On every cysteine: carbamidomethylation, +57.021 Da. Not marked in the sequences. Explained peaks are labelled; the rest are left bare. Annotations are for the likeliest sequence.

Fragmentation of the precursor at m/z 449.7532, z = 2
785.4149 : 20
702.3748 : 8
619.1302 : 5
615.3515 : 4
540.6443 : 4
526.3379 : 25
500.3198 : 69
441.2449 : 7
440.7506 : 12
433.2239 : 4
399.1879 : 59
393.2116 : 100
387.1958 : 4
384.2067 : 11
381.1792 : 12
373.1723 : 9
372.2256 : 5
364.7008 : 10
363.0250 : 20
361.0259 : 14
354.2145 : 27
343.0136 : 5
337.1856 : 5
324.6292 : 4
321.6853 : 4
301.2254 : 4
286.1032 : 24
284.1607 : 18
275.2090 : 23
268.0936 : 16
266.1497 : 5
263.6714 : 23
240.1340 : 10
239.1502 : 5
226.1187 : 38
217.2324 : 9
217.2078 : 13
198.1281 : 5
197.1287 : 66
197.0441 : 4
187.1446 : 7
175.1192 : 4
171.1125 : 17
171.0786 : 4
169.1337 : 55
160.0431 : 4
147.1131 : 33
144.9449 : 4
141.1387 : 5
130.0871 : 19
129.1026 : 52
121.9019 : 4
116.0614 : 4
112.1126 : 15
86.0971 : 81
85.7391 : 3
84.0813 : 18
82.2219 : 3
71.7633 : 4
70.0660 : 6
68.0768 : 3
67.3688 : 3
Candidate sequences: no peptide assigned

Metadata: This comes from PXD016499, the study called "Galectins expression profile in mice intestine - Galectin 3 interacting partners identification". Organism: Mus musculus. Conditions of this sample: strain: C57BL/6; material: jejunum enterocytes. The protease used was trypsin. Fragmentation = HCD.